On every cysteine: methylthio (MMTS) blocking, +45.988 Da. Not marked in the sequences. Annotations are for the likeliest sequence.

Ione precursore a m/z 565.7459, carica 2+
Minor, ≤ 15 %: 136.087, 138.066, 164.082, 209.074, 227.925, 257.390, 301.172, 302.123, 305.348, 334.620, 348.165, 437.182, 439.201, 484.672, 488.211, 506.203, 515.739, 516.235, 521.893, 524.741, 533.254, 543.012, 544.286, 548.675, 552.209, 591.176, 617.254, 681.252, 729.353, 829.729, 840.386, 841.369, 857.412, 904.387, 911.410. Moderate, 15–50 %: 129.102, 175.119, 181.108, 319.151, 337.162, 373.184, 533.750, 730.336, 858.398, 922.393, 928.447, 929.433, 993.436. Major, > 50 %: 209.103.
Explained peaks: b2 at 209.103; a2 at 181.108; y8-CH4SO at 929.433; parent-CH4SO++ at 533.750; y7-CH4SO at 858.398; y1 at 175.119; y3-CH4SO at 373.184; b3-H2O at 319.151; b3 at 337.162; y8 at 993.436; y6-CH4SO at 730.336; y7 at 922.393; y3 at 437.182; y8-H2O++ at 488.211; y7-H2O at 904.387; y5 at 681.252; y4 at 552.209; y5-CH4SO at 617.254
Candidate: HAQLEN[Deamidated]M[Oxidation]DR 99%
Elemental formula: C44H71N15O18S | Precursor mass error: -4.4 ppm | Explained intensity: 69% | Cleavages seen: 7 of 8 | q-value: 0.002 | Order taken from the database: M7-D8

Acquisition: The sample under study is from Marchantia polymorpha. Proteins were subjected to digestion with trypsin. Spectra were acquired by HCD fragmentation; the instrument was Orbitrap Exploris 480.